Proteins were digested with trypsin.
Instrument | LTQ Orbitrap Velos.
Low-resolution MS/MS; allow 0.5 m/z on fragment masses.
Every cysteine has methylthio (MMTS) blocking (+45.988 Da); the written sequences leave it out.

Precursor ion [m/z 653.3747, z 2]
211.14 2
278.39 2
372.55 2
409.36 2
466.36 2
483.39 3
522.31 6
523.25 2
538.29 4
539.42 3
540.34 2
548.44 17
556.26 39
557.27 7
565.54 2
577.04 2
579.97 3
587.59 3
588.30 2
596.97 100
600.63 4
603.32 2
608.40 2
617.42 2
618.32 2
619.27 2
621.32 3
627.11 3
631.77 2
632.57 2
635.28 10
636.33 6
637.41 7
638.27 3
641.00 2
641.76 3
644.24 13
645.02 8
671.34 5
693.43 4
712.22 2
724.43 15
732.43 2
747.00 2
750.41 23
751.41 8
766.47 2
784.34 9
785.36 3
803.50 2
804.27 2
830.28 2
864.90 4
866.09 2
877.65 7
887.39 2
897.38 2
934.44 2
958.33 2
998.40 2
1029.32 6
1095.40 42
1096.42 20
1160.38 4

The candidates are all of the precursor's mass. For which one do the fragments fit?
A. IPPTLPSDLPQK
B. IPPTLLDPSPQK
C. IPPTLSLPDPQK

It's B: IPPTLLDPSPQK. The counts of b and y ions that match are 13 for A, 15 for B and 11 for C.

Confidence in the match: very strong
Annotated peaks: y11 2+ 596.97; y10 1095.40; y5 556.26; b7 750.41; y10 isotope 1096.42; y10 2+ 548.44; precursor-H2O 2+ 644.24; b6 635.28; y7 784.34; b7 isotope 751.41; y5 isotope 557.27; b5 522.31; y6 671.34; y5-H2O 538.29; y7 isotope 785.36; y9 998.40; y8 897.38; b5 isotope 523.25; b9 934.44; b7-H2O 732.43